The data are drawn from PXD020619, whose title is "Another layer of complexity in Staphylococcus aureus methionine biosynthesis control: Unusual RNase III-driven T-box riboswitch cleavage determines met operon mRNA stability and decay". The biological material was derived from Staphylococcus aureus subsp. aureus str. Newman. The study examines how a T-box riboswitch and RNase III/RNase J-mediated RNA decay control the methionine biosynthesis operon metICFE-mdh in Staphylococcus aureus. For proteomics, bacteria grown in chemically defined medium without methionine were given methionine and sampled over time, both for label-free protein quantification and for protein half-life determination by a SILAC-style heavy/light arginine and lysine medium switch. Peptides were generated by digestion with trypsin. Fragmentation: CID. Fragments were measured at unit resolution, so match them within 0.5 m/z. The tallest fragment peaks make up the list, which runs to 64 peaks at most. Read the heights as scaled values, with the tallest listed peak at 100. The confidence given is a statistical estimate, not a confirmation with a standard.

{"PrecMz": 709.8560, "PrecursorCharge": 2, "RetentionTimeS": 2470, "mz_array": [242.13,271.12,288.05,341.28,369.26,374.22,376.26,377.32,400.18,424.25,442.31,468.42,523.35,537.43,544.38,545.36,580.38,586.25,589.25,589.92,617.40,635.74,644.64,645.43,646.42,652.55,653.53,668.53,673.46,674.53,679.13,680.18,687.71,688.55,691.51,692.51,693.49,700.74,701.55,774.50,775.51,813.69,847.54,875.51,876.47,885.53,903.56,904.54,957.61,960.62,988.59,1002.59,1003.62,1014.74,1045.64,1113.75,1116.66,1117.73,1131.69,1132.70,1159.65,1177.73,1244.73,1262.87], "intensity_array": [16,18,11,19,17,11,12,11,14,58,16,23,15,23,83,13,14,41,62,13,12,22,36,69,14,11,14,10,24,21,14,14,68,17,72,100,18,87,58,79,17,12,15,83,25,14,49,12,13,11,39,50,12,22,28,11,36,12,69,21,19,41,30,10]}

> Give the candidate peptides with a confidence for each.
MREVETELQQR (confident)

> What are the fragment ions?
y4: 544.38
y5: 673.46
y6: 774.50
y7: 903.56
y8: 1002.59
y9: 1131.69
y10++: 644.64
b5: 645.43
b7: 875.51
b8: 988.59
b9: 1116.66
b10: 1244.73
y7-H2O: 885.53
b2-NH3: 271.12
b3-NH3: 400.18
a5: 617.40
a7: 847.54
a8: 960.62
precursor-H2O++: 700.74
y4 isotope: 545.36
b5 isotope: 646.42
y6 isotope: 775.51
b7 isotope: 876.47
y7 isotope: 904.54
y8 isotope: 1003.62
b9 isotope: 1117.73
y9 isotope: 1132.70

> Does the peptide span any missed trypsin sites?
The enzyme failed to cut after R2, giving a count of 1.

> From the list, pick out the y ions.
y4, y5, y6, y7, y8, y9 and y10.

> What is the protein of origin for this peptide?
D-isomer specific 2-hydroxyacid dehydrogenase family protein (NWMN_1754, A0A0H3KDL7), residues 9 to 19.

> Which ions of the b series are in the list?
b5, b7, b8, b9 and b10.